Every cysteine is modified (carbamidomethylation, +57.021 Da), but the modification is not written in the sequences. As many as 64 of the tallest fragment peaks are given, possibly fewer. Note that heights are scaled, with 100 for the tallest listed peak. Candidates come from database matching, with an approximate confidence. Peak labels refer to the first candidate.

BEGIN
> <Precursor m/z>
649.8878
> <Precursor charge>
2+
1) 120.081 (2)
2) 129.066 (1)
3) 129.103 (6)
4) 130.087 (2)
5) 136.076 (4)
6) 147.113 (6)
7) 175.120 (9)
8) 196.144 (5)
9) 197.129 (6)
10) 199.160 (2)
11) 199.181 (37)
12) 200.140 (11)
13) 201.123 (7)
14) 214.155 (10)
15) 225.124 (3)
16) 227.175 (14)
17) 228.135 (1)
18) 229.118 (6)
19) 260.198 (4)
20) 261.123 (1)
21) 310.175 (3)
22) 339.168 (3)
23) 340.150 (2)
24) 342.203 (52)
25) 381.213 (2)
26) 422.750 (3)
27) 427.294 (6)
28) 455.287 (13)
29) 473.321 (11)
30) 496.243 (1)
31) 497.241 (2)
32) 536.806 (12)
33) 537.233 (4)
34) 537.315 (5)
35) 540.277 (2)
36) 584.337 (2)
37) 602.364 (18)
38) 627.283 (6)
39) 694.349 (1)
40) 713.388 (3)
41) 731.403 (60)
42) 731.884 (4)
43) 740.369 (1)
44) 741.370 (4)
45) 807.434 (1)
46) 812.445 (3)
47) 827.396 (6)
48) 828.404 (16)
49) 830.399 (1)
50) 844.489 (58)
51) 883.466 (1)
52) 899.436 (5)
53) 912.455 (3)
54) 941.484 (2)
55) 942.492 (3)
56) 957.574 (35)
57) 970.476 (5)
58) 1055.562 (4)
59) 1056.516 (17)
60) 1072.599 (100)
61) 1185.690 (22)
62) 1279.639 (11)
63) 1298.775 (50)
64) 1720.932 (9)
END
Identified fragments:
175.120: y1
473.321: y4
602.364: y5
731.403: y6
844.489: y7
422.750: y7 2+
957.574: y8
1072.599: y9
536.806: y9 2+
1185.690: y10
227.175: b2
342.203: b3
455.287: b4
713.388: y6-H2O
1055.562: y9-NH3
584.337: y10-H2O 2+
199.181: a2
427.294: a4
1298.775: precursor
201.123: internal-LD-CO
229.118: internal-LD
Ranked matches:
1. LLDLLEEGLKR [0.99]
PTMs: none; Intensity explained: 73%; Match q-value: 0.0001; Species: Trichoplusia ni; Observed mass: 1297.761 Da; Residues the ladder does not order: G8-K10

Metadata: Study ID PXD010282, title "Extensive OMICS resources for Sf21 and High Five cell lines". The study's record names Spodoptera frugiperda and Trichoplusia ni. The sample: strain: High Five; material: cells; extract: tryptic peptides, high pH reversed-phase prefractionated; method: MaxQuant Andromeda peak list, HCD FTMS. Cleaved with trypsin. Peaks come from MaxQuant's processed lists, in which most multiply charged fragments are given as 1+.